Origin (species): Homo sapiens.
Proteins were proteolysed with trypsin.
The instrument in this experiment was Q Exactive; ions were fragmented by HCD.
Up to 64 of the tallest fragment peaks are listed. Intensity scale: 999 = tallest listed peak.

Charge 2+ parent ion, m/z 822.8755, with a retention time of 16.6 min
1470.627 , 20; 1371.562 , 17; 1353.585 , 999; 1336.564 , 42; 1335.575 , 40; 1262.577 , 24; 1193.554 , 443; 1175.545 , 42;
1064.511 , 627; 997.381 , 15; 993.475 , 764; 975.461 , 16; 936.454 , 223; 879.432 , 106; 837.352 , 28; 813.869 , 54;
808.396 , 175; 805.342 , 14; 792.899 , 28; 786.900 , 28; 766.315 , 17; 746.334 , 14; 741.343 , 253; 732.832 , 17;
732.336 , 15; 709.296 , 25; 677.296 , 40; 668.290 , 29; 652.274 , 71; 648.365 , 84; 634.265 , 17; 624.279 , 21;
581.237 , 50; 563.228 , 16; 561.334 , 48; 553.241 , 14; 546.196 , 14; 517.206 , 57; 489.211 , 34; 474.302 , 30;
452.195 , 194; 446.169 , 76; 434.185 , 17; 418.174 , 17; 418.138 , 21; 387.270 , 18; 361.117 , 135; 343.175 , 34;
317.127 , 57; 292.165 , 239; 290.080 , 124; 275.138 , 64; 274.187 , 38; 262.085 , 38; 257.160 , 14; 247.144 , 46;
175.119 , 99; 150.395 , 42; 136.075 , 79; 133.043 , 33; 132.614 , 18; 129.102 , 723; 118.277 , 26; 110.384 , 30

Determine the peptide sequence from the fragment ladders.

Since the precursor at m/z 822.8755 has charge 2+, its neutral mass is 1643.736 Da.

Beginning at water plus a proton (19.018), read the y ions from the C-terminus:
y1 175.119: +156.101 = R
y2 274.187: +99.068 = V
y3 387.270: +113.083 = L/I
y4 474.302: +87.032 = S
y5 561.334: +87.032 = S
y6 648.365: +87.031 = S
y7 808.396: +160.031 = C(+57.02)
y8 879.432: +71.036 = A
y9 936.454: +57.022 = G
y10 993.475: +57.021 = G
y11 1064.511: +71.036 = A
y12 1193.554: +129.043 = E
y13 1353.585: +160.031 = C(+57.02)
Interval from the last y ion to the full peptide (MH+): 291.16 = a gap that could be K + Y

b series (read from the N-terminus; start 1.007, a proton):
b2 292.165: +291.158 = a gap that could be K + Y
b3 452.195: +160.030 = C(+57.02)
b4 581.237: +129.042 = E
b5 652.274: +71.037 = A
b6 709.296: +57.022 = G
b7 766.315: +57.019 = G
b8 837.352: +71.037 = A
b9 997.381: +160.029 = C(+57.02)
b 1371.562: +374.181 = residues not identified by this step
b 1470.627: +99.065 = V
Last b -> MH+ - H2O (whole peptide): 156.11 = R

Reading, N- to C-terminus: [gap 291.158]C(+57.02)EAGGAC(+57.02)SSSLVR (unresolved stretches are given as masses). L = Leu or Ile.

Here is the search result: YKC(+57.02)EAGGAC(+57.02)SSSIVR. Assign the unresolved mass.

The gap of 291.158 is YK, calculated 291.158.
Whole peptide: calculated 1643.740 Da, measured 1643.736.

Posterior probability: 99%
Fragment ions: {"y13+": 1353.585, "y10+": 993.475, "y11+": 1064.511, "y12+": 1193.554, "y14++": 741.343, "b2+": 292.165, "y9+": 936.454, "b3+": 452.195, "y7+": 808.396, "C(+57.02)EA internal": 361.117, "C(+57.02)E internal": 290.080, "y8+": 879.432, "y1+": 175.119, "y6+": 648.365, "immonium Y": 136.075, "b5+": 652.274, "b2-NH3+": 275.138, "parent-H2O++": 813.869, "b4+": 581.237, "y5+": 561.334, "y12-H2O+": 1175.545, "y13-NH3+": 1336.564, "y13++": 677.296, "y13-H2O+": 1335.575, "C(+57.02)E-CO internal": 262.085, "y2+": 274.187, "KC(+57.02)EA internal": 489.211, "immonium C(cam)": 133.043, "y4+": 474.302, "y13-H2O++": 668.290, "b8+": 837.352, "b6+": 709.296, "C(+57.02)EAG internal": 418.138, "a5+": 624.279, "b14+": 1470.627, "y3+": 387.270, "b3-H2O+": 434.185, "b5-H2O+": 634.265, "b7+": 766.315, "y14-NH3++": 732.832, "b13+": 1371.562, "KC(+57.02)E internal": 418.174, "b4-H2O+": 563.228, "y10-H2O+": 975.461, "b9+": 997.381, "y14-H2O++": 732.336, "a4+": 553.241, "y2-NH3+": 257.160}